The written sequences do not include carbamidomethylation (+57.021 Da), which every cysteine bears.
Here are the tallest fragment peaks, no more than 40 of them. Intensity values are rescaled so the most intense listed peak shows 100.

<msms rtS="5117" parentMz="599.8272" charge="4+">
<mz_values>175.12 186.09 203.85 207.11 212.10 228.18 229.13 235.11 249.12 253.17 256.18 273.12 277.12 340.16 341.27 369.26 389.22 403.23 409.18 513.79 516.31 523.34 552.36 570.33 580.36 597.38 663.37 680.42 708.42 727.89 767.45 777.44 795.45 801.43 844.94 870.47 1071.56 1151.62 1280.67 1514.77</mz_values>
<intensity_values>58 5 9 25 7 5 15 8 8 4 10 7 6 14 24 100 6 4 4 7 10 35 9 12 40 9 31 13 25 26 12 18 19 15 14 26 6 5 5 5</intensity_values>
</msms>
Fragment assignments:
y_1 +R: 175.12
y_3 +LD: 403.23
y_4 +L: 516.31
y_7 +PQE: 870.47
y_8(2+) +R: 513.79
y_9(2+) +L: 570.33
y_10(2+) +W: 663.37
y_11(2+) +E: 727.89
y_12(2+) +F: 801.43
y_13(2+) +S: 844.94
b_2 +RV: 256.18
b_3 +L: 369.26
b_5 +PG: 523.34
b_6 +G: 580.36
b_7 +Q: 708.42
b_8 +S: 795.45
b_10 +FE: 1071.56
y_2-NH3: 273.12
b_5-H2O(2+): 253.17
b_8-H2O: 777.44
b_8-H2O(2+): 389.22
a_2: 228.18
a_3: 341.27
a_6: 552.36
a_7: 680.42
a_8: 767.45
int. GQ: 186.09
int. SF-CO: 207.11
int. PGG: 212.10
int. SF: 235.11
int. FE-CO: 249.12
int. FE: 277.12
int. PGGQ: 340.16
Top hit: RVLPGGQSFEWLRPQELLDR
Certainty: 99%
Elemental formula: C108H170N32O30; Explained intensity: 92%; Backbone bonds with an ion: 14 of 19; Precursor neutral mass: 2395.280 Da; Stretches of unproven order: R1-V2, P4-G5, P14-E16, L18-D19

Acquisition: The enzyme used for digestion was trypsin. Instrument of acquisition: Q Exactive.